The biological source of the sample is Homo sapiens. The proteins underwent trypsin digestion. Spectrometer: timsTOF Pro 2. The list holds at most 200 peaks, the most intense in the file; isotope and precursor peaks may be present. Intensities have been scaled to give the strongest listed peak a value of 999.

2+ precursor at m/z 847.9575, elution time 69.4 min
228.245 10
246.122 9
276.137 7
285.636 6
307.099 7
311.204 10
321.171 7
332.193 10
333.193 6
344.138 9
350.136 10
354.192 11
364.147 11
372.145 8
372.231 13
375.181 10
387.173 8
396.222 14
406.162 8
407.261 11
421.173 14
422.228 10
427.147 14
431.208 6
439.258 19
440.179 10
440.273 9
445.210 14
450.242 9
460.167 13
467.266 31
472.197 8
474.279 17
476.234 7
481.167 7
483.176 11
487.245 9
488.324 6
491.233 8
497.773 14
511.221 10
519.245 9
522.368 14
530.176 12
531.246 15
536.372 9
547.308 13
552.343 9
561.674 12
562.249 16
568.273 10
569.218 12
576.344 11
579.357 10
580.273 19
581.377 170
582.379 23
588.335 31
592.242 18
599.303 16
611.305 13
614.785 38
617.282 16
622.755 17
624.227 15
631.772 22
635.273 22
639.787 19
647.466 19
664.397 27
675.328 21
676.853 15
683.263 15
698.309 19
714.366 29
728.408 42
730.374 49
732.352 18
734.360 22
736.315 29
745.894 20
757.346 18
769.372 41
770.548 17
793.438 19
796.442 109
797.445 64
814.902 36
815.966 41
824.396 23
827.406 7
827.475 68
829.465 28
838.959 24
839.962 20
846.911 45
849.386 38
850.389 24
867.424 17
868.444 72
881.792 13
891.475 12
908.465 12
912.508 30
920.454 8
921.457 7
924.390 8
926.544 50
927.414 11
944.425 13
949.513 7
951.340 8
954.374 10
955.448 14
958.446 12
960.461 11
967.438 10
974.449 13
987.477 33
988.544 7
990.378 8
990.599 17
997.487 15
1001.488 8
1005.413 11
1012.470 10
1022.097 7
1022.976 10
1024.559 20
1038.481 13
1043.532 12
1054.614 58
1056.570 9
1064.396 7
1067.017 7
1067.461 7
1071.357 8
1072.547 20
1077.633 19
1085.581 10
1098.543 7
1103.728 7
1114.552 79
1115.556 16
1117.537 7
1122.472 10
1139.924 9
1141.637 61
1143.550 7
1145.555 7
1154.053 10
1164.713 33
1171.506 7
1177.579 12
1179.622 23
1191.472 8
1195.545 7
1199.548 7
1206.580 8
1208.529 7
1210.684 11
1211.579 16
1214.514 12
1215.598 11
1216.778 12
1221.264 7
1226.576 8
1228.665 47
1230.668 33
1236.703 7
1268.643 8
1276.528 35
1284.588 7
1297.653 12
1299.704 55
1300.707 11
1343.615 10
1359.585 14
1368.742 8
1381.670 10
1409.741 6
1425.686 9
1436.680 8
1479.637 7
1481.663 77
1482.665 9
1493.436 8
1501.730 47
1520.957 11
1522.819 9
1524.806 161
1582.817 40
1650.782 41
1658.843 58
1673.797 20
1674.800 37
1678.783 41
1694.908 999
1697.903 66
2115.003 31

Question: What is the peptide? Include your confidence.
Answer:
1. LGPQASSQVVM[Oxidation]PPLVR (99%)

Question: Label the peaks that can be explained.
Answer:
- p+, 1694.908
- y5+, 581.377
- y14+, 1524.806
- b11+, 1114.552
- b9+, 868.444
- y7+, 827.475
- y10+, 1141.637
- y9+, 1054.614
- y12+, 1299.704
- y8+, 926.544
- y11+, 1228.665
- y6+, 728.408
- p-CH4SO++, 815.966
- b8+, 769.372
- b5+, 467.266
- p-H2O++, 838.959
- y5+ isotope, 582.379
- y10-CH4SO+, 1077.633
- y9-CH4SO+, 990.599
- b11+ isotope, 1115.556
- b4+, 396.222
- internal PPLV, 407.261
- y12+ isotope, 1300.707
- b10-H2O+, 949.513
- y13-H2O+, 1409.741

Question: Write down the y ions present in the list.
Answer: y5, y6, y7, y8, y9, y10, y11, y12 and y14.

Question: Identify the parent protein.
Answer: Transcriptional repressor p66-alpha (GATAD2A, Q86YP4), residues 234 to 249.

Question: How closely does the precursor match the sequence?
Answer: Referenced to the computed m/z of 847.9665, the error is -10.7 ppm.

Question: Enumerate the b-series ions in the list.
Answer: b4, b5, b8, b9 and b11.